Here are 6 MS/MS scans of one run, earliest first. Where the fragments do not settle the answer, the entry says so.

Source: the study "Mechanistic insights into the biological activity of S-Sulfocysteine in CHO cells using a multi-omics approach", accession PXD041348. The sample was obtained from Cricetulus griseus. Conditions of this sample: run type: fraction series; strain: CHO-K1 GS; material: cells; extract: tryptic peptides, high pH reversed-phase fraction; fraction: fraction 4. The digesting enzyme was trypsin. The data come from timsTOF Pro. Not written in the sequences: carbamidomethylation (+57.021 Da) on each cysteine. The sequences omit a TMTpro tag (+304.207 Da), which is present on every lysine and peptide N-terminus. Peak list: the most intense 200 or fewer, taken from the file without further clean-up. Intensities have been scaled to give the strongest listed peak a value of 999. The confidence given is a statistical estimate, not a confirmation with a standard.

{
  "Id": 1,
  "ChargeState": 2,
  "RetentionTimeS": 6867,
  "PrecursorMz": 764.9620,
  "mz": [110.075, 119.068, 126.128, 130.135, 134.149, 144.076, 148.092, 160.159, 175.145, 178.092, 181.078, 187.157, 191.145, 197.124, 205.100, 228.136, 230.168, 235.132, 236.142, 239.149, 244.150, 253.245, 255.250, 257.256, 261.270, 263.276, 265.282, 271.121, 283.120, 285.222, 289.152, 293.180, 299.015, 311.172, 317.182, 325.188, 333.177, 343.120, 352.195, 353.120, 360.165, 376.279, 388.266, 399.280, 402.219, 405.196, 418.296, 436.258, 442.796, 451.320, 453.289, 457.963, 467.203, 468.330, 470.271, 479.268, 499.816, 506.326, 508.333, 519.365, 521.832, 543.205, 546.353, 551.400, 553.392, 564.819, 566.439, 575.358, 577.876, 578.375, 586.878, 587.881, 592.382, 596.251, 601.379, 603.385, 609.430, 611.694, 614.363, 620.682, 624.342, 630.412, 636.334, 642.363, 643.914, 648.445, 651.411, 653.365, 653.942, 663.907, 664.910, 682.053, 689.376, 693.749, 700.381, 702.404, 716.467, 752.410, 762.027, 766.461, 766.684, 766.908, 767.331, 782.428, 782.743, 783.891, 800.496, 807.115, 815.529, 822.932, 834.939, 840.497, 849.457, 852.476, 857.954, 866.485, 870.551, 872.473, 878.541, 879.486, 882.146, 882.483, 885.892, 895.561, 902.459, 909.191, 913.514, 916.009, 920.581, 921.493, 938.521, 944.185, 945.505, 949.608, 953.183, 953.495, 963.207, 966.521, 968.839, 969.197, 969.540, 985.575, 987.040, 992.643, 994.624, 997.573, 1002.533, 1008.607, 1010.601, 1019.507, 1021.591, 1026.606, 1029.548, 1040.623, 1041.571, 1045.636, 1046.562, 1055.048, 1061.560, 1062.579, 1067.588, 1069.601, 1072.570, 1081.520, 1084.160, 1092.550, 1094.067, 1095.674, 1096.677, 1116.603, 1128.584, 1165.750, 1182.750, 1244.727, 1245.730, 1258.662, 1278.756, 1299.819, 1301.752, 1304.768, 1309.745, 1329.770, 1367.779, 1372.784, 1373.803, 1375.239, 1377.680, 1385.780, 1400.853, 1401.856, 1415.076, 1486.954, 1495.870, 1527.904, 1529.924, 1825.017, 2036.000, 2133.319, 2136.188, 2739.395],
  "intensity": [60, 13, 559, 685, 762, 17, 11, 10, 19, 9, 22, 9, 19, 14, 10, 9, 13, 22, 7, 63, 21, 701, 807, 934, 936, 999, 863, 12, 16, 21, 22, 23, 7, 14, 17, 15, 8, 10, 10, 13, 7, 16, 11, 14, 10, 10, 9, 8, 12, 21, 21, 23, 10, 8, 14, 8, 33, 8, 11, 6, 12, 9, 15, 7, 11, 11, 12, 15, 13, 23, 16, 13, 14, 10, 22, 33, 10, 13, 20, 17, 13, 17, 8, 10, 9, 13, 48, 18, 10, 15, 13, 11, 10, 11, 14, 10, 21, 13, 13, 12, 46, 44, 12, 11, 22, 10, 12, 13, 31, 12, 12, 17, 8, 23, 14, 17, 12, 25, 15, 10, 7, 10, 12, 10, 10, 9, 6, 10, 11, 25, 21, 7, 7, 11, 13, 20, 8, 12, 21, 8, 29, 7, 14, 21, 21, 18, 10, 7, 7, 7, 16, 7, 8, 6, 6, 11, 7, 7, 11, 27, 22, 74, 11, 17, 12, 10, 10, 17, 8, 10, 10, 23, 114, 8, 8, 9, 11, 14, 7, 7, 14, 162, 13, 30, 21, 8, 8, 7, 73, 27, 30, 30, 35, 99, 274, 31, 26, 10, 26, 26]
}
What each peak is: none made
Shortlist: none found

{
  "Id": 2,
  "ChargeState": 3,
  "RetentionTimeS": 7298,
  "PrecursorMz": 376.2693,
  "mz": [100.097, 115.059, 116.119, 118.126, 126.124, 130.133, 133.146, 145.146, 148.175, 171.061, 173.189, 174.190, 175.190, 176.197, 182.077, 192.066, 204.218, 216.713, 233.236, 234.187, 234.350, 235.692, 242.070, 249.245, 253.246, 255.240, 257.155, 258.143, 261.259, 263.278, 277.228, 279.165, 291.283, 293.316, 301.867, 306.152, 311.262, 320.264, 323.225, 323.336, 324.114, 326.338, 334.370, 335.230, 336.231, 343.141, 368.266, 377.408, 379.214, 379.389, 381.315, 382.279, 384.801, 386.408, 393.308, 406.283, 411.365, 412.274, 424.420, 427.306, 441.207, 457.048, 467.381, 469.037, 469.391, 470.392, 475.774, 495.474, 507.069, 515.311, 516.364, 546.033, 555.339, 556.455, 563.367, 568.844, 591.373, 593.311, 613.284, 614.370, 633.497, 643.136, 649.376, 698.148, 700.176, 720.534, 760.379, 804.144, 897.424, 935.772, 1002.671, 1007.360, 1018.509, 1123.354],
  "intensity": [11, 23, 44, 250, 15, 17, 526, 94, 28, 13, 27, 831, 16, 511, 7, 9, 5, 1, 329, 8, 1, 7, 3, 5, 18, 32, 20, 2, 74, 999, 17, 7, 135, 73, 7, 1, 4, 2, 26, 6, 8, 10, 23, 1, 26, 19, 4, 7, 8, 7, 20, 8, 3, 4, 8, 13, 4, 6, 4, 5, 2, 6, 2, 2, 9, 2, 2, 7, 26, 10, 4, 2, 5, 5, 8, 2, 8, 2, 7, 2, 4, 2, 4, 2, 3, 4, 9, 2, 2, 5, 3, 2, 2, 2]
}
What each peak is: none made
Shortlist: unidentified

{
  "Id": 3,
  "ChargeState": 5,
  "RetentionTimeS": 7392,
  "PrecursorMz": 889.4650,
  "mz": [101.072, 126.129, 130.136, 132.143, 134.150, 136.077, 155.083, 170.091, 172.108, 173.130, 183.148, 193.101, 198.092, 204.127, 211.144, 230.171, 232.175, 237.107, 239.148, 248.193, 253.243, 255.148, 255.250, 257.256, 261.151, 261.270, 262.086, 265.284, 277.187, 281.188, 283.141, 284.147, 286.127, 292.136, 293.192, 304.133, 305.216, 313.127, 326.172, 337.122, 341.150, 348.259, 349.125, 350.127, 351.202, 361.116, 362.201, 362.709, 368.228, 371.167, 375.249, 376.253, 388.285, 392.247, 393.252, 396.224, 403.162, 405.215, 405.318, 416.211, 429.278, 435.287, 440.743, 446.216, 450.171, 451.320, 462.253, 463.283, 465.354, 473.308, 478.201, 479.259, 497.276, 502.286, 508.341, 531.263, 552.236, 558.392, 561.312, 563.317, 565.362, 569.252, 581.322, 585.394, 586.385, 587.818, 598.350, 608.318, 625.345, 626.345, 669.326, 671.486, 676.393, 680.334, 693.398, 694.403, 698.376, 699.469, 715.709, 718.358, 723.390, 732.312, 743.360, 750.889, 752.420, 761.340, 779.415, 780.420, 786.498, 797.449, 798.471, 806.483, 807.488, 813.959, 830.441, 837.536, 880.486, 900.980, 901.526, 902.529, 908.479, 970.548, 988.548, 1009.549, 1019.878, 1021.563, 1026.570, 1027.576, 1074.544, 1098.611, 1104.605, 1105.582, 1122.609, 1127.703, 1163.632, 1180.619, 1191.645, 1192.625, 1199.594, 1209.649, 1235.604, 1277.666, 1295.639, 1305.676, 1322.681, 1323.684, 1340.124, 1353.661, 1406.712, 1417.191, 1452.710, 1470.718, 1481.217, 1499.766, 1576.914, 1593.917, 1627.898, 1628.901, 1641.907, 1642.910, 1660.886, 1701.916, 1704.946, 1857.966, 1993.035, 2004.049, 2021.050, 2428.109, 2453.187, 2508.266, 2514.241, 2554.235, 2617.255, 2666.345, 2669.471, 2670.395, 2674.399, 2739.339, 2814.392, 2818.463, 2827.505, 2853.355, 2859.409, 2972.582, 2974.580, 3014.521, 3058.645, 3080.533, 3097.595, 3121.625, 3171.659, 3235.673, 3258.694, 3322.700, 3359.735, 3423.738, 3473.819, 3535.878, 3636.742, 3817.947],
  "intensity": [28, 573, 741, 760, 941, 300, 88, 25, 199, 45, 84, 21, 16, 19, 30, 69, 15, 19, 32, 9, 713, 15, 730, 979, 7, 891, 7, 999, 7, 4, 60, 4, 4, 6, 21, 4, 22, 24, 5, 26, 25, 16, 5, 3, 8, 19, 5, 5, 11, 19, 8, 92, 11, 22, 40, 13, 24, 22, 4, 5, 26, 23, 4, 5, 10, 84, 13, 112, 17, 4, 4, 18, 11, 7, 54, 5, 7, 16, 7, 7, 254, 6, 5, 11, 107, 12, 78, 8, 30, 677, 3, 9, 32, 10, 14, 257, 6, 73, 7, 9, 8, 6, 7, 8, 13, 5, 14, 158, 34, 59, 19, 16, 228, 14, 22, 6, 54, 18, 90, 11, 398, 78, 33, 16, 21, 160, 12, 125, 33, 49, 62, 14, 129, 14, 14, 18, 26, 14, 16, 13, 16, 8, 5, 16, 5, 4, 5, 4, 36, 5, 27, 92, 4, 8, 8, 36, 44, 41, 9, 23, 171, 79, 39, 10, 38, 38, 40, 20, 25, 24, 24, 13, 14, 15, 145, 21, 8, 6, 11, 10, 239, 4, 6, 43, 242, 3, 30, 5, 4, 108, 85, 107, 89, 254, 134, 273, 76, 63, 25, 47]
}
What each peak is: none made
Shortlist: unidentified

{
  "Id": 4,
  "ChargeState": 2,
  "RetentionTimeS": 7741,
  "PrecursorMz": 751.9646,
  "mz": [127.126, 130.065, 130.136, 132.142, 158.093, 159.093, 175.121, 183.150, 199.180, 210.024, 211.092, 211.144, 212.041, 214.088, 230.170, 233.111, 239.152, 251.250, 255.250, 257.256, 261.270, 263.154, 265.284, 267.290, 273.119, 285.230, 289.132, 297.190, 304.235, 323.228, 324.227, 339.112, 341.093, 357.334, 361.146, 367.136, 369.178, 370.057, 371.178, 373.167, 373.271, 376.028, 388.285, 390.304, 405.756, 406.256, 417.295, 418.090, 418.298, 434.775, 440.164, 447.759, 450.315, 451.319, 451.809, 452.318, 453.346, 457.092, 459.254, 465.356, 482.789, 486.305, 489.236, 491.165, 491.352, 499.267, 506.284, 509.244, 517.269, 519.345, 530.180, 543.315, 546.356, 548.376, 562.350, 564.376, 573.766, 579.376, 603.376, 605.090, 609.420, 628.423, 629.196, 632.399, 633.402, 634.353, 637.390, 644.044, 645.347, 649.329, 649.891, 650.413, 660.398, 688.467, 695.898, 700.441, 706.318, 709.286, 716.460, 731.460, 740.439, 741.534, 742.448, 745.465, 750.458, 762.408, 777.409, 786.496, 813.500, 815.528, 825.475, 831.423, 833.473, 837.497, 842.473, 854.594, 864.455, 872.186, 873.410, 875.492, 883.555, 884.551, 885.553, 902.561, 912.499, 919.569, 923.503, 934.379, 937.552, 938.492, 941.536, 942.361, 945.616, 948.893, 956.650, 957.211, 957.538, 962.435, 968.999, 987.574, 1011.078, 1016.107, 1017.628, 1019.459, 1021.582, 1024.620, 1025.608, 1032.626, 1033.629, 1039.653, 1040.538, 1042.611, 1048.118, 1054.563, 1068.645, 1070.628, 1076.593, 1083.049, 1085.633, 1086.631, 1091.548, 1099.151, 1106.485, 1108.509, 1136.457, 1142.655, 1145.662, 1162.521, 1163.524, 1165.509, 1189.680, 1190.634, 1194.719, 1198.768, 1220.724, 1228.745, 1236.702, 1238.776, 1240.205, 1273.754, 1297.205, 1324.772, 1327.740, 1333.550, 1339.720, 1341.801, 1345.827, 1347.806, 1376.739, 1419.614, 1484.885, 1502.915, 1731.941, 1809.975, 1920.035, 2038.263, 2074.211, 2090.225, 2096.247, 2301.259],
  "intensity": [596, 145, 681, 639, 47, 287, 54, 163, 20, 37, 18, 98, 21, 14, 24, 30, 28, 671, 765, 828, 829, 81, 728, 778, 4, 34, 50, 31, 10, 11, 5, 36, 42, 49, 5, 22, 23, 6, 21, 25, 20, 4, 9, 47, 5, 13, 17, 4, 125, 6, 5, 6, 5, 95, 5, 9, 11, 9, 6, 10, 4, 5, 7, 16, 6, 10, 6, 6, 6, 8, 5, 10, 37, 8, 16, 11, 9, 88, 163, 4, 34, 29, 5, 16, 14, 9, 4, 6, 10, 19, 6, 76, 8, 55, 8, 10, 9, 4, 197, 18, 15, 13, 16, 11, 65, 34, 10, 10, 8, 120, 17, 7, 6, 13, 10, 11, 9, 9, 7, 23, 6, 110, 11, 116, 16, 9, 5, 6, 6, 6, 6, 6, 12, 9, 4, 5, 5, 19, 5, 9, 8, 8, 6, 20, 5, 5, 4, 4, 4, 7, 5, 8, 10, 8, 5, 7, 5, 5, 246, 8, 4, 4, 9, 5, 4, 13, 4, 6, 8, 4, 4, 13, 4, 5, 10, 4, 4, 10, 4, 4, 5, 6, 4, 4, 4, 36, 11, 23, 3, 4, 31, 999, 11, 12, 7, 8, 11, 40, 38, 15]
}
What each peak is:
127.126,tag reporter
130.136,tag reporter
132.142,tag reporter
158.093,y1-NH3
175.121,y1
390.304,a1
418.298,b1
517.269,y5-H2O
543.315,y11++
628.423,b3
649.329,y7
741.534,b4
762.408,y8
854.594,b5
875.492,y9
1085.633,y11
1086.631,y11 13C
1502.915,parent
Shortlist:
1) IPLLIGGATTSR (45%)
2) anything else (55%)

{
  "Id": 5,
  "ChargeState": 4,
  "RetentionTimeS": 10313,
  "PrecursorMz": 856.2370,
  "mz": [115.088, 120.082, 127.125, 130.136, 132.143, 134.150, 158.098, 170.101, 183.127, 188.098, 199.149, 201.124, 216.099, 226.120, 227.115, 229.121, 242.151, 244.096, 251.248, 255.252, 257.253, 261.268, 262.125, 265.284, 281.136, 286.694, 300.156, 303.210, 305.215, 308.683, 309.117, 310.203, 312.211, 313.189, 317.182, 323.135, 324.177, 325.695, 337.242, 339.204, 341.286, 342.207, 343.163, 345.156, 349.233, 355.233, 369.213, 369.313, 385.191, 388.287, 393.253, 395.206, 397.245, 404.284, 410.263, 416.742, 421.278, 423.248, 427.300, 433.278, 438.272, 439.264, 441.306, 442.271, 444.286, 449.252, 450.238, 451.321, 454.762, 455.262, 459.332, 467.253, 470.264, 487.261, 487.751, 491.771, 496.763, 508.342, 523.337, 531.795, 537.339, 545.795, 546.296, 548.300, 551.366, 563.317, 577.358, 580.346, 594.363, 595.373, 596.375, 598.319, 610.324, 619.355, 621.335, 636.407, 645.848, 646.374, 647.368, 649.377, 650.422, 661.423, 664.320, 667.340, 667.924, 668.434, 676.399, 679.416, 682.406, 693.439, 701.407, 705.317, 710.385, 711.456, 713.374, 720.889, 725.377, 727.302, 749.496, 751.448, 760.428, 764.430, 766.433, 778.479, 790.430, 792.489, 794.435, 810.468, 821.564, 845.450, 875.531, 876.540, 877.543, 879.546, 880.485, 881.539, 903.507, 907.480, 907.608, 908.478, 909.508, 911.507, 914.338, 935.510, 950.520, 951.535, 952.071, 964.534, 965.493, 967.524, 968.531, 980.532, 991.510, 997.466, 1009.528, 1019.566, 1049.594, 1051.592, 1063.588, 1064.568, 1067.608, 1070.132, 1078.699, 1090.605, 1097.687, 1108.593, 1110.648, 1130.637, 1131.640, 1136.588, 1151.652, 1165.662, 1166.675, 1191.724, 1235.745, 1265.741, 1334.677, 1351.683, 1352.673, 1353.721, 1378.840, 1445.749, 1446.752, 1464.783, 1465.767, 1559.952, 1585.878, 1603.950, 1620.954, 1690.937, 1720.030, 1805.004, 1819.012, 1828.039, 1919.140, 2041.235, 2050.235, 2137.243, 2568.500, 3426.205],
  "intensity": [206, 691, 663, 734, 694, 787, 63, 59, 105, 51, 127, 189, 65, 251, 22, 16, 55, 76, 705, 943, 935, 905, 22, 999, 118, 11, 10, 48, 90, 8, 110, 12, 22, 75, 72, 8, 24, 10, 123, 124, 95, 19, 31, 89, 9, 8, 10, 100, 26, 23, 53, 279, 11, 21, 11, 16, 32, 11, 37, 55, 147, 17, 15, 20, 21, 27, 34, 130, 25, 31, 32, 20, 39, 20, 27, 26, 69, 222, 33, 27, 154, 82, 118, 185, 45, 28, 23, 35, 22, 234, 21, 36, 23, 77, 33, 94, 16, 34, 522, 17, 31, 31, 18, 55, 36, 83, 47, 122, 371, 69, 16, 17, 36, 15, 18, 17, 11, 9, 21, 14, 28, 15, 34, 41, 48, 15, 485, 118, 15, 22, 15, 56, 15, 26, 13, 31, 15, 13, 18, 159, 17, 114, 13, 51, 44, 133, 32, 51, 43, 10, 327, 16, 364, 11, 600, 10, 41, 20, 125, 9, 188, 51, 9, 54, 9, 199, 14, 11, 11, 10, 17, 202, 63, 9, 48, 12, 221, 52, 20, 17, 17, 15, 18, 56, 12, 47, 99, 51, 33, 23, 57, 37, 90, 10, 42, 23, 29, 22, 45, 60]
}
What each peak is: none made
Shortlist: unknown

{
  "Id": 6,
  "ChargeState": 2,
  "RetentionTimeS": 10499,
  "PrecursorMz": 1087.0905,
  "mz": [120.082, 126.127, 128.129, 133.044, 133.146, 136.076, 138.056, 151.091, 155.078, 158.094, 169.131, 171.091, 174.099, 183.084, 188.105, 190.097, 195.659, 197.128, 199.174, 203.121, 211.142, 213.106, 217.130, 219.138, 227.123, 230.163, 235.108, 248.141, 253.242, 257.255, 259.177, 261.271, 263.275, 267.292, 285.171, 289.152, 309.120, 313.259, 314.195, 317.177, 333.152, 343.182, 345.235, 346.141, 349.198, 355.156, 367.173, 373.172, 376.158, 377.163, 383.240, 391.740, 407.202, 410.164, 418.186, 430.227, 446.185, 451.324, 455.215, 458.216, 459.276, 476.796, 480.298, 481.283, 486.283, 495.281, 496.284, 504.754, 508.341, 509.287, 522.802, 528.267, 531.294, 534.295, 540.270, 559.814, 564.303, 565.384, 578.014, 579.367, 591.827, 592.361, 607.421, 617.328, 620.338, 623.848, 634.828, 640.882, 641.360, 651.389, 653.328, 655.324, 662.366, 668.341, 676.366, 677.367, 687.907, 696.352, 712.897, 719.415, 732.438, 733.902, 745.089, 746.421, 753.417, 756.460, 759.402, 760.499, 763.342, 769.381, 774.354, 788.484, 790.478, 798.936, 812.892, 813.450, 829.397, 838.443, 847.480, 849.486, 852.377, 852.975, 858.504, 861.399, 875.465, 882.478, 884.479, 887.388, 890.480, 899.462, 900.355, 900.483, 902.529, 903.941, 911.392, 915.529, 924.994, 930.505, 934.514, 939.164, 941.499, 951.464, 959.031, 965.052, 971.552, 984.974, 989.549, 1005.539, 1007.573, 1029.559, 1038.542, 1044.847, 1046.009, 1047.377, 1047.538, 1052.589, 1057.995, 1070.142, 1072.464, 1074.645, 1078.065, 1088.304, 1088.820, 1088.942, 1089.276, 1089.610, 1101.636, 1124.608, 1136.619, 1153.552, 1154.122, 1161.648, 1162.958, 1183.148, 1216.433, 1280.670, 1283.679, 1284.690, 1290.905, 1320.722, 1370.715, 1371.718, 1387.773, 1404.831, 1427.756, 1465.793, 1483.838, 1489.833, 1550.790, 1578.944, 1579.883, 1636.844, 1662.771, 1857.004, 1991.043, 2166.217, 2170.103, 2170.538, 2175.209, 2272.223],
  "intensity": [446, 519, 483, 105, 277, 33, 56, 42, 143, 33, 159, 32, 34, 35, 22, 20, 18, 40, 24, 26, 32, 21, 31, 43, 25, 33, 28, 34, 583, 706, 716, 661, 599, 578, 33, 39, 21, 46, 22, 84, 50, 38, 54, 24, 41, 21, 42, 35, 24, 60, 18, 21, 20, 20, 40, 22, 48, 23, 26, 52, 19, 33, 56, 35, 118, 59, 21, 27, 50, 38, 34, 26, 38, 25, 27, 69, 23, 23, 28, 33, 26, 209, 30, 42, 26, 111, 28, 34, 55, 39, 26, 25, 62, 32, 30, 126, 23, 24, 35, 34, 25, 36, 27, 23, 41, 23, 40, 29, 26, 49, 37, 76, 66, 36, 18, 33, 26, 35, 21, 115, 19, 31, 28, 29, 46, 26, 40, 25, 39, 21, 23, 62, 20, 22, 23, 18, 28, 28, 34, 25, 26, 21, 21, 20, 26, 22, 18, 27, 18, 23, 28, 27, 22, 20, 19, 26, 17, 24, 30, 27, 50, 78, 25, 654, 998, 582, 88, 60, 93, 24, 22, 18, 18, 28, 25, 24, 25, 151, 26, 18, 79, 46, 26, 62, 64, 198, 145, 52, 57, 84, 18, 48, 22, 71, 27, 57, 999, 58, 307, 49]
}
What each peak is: none made
Shortlist: no reliable match